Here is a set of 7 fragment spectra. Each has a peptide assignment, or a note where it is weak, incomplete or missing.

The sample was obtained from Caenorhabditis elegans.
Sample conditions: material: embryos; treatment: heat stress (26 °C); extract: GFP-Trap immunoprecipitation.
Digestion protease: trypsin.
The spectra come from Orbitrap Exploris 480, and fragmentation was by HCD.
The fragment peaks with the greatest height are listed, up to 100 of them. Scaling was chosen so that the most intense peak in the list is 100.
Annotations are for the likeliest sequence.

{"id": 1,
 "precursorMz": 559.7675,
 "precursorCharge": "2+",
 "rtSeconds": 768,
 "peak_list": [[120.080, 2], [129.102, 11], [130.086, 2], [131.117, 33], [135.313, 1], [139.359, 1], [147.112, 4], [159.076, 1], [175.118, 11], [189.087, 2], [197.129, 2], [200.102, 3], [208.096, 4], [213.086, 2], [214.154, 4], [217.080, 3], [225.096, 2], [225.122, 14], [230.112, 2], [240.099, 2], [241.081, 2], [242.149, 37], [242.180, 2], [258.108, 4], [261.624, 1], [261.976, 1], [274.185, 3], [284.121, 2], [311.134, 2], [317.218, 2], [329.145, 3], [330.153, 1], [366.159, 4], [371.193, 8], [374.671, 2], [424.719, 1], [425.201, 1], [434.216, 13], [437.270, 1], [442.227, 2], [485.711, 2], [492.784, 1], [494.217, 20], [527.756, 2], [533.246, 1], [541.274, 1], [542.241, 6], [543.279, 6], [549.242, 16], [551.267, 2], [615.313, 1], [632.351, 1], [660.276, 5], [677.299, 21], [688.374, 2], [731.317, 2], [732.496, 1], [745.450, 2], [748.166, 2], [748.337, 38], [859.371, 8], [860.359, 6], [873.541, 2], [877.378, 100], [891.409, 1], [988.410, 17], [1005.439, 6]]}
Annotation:
mz,ion
175.118,y1+ +R
274.185,y2+ +V
434.216,y3+ +C(cam)
549.242,y4+ +D
677.299,y5+ +Q
748.337,y6+ +A
374.671,y6++
877.378,y7+ +E
1005.439,y8+ +Q
242.149,b2+ +LQ
371.193,b3+ +E
442.227,b4+ +A
660.276,y5-NH3+
731.317,y6-NH3+
366.159,y6-NH3++
859.371,y7-H2O+
860.359,y7-NH3+
988.410,y8-NH3+
494.217,y8-H2O++
225.122,b2-NH3+
425.201,b4-NH3+
214.154,a2+
200.102,int(AQ)
230.112,int(QE-CO)
240.099,int(QE-H2O)
258.108,int(QE)
311.134,int(QEA-H2O)
329.145,int(QEA)
Potential peptides:
- LQEAQDC(cam)VR - 99%
Mods: carbamidomethylation on C7 | Formula: C44H75N15O17S | Mass error: +1.6 ppm | Stretches of unproven order: none

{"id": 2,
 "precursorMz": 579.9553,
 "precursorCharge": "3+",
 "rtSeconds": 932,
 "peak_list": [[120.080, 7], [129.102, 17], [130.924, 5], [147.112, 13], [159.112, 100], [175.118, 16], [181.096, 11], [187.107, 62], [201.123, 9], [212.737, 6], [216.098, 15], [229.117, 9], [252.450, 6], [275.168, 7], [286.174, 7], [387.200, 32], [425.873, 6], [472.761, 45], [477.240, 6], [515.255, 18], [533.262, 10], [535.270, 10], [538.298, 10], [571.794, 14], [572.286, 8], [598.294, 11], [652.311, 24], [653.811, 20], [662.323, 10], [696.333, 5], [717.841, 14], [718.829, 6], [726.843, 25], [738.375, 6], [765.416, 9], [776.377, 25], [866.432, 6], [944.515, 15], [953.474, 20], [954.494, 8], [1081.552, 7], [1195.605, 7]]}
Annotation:
mz,ion
175.118,y1+ +R
387.200,y3+ +PD
515.255,y4+ +Q
652.311,y5+ +H
866.432,y7+ +TI
953.474,y8+ +S
477.240,y8++
1081.552,y9+ +Q
598.294,y10++ +N
662.323,y11++ +Q
726.843,y12++ +E
776.377,y13++ +V
187.107,b2+ +SV
286.174,b3+ +V
653.811,y11-NH3++
717.841,y12-H2O++
159.112,a2+
201.123,int(VE-CO)
216.098,int(QS)
229.117,int(VE)
Potential peptides:
- SVVEQNQSTIHQPDR - 99%
Mods: none | Formula: C71H116N24O27 | Mass error: -0.1 ppm | Stretches of unproven order: S1-V2, T9-I10, P13-D14

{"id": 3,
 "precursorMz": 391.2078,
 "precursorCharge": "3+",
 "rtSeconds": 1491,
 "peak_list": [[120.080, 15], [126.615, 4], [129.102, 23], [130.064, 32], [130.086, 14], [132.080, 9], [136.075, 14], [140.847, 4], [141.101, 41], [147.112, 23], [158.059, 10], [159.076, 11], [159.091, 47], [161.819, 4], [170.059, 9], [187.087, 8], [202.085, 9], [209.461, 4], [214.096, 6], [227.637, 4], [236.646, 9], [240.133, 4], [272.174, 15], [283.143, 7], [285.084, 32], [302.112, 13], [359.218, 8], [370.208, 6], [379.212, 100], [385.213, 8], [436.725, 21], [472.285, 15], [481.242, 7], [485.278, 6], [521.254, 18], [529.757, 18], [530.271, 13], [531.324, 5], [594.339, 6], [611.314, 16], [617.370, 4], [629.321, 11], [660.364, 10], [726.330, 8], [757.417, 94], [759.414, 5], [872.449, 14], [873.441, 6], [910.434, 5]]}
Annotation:
mz,ion
147.112,y1+ +K
531.324,y4+ +RVE
660.364,y5+ +E
757.417,y6+ +P
379.212,y6++
872.449,y7+ +D
436.725,y7++
129.102,y1-H2O+
130.086,y1-NH3+
370.208,y6-H2O++
521.254,y8-NH3++
272.174,a2+
302.112,int(WD)
611.314,int(PERVE)
159.091,immonium W
Potential peptides:
- IWDPERVEK - 99%
Mods: none | Formula: C53H82N14O16 | Mass error: -1.5 ppm | Stretches of unproven order: I1-W2, R6-E8

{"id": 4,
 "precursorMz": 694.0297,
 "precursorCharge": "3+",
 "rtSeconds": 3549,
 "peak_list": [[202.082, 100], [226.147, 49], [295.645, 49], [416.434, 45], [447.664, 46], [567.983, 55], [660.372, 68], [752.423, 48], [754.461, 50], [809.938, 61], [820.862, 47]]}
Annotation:
mz,ion
660.372,y12++
752.423,y14++ +AI
809.938,y15++ +D
202.082,b2+ +SN
Potential peptides:
- SNLM(ox)DAISFVLGEKPSSLR - 60%

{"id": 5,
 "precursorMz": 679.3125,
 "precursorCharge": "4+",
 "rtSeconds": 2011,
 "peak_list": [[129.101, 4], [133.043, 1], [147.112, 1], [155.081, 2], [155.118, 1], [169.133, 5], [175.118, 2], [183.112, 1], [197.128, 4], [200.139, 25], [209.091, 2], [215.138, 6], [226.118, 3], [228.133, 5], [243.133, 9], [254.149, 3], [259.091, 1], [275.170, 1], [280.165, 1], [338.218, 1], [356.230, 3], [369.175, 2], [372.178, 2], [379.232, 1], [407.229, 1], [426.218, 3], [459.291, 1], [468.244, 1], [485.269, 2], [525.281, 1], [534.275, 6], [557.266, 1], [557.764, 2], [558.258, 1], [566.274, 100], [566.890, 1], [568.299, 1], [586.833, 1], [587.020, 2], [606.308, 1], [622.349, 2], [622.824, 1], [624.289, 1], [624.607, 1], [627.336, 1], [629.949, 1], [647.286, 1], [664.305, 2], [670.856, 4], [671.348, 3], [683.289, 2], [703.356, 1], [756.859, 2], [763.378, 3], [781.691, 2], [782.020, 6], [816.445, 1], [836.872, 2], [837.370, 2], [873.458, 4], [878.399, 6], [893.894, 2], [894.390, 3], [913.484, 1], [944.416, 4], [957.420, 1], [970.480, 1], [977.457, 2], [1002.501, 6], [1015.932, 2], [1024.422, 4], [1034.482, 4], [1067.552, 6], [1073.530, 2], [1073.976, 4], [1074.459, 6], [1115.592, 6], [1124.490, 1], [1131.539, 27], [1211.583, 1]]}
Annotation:
mz,ion
175.118,y1+ +R
426.218,y3+ +HN
525.281,y4+ +V
913.484,y7+ +FQL
1073.530,y8+ +C(cam)
756.859,y12++
836.872,y13++ +C(cam)
558.258,y13+++
893.894,y14++ +N
944.416,y15++ +T
629.949,y15+++
1024.422,y16++ +C(cam)
683.289,y16+++
1073.976,y17++ +V
781.691,y19+++ +PV
243.133,b2+ +IE
372.178,b3+ +E
568.299,b5+ +PV
1015.932,y16-NH3++
215.138,a2+
133.043,immonium C(cam)
782.020,y19+++ isotope
837.370,y13++ isotope
894.390,y14++ isotope
Potential peptides:
- IEEPVVC(cam)TNC(cam)SNTHC(cam)FQLVHNR - 99%
Mods: carbamidomethylation on C7, carbamidomethylation on C10 and carbamidomethylation on C15 | Formula: C112H176N36O37S3 | Mass error: +1.8 ppm | Stretches of unproven order: I1-E2, P4-V5, S11-H14, F16-L18, H20-N21

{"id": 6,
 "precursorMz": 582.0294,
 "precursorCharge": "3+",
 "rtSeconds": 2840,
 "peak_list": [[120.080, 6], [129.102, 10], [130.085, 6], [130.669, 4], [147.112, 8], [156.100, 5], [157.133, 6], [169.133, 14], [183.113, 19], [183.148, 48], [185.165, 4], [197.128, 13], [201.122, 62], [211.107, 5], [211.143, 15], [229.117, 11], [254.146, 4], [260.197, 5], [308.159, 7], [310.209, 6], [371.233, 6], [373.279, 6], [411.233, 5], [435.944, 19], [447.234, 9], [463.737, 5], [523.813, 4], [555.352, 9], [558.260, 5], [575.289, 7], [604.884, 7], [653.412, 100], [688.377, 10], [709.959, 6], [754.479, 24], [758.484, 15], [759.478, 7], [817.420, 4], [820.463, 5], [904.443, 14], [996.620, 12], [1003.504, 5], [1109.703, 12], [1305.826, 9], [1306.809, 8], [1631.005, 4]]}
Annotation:
mz,ion
147.112,y1+ +K
260.197,y2+ +L
373.279,y3+ +L
754.479,y7+
996.620,y9+ +NK
1109.703,y10+ +I
555.352,y10++
604.884,y11++ +V
1305.826,y12+ +P
653.412,y12++
709.959,y13++ +L
758.484,y14++ +P
229.117,b2+ +EV
129.102,y1-H2O+
130.085,y1-NH3+
211.107,b2-H2O+
308.159,b3-H2O+
201.122,a2+
169.133,int(VP-CO)
183.148,int(PL-CO)
197.128,int(VP)
211.143,int(PL)
310.209,int(VPL)
411.233,int(KPGQ)
Potential peptides:
- EVPLPVINKPGQVLLK - 99%
Mods: none | Formula: C82H142N20O21 | Mass error: +0.3 ppm | Stretches of unproven order: E1-V2, N8-K9, P10-V13

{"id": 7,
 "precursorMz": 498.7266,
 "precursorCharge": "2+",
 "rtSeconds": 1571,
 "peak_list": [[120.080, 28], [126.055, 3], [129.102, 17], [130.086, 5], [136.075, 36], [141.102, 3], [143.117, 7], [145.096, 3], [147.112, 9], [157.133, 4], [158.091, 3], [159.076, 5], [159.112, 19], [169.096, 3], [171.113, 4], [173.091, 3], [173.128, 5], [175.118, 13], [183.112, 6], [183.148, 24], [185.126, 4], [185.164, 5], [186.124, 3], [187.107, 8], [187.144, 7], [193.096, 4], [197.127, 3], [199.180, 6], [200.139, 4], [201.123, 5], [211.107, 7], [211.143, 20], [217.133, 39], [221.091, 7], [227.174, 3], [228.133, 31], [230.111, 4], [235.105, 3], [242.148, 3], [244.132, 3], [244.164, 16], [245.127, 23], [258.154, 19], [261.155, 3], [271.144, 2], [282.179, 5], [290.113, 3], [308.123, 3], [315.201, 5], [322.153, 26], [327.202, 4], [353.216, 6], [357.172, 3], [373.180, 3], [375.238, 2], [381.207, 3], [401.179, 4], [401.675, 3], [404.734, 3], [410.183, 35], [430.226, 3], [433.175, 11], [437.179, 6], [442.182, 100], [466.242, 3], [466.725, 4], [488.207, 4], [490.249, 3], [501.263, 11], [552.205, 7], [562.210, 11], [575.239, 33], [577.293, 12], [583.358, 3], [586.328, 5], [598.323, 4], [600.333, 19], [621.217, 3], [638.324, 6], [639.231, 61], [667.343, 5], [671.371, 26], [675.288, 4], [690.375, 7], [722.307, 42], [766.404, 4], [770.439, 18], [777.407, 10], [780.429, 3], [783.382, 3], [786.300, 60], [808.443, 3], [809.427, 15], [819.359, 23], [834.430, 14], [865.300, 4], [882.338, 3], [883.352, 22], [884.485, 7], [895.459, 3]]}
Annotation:
mz,ion
175.118,y1+ +R
322.153,y2+ +M(ox)
437.179,y3+ +D
552.205,y4+ +D
639.231,y5+ +S
786.300,y6+ +F
883.352,y7+ +P
442.182,y7++
211.143,b2+ +LP
675.288,b6+
158.091,y1-NH3+
258.154,y2-CH4SO+
373.180,y3-CH4SO+
488.207,y4-CH4SO+
575.239,y5-CH4SO+
722.307,y6-CH4SO+
819.359,y7-CH4SO+
410.183,y7-CH4SO++
433.175,y7-H2O++
183.148,a2+
466.725,precursor-CH4SO++
562.210,int(PFSDD)
120.080,immonium F
Potential peptides:
- LPFSDDM(ox)R - 99%
Mods: oxidation on M7 | Formula: C42H65N11O15S | Mass error: +0.4 ppm | Stretches of unproven order: none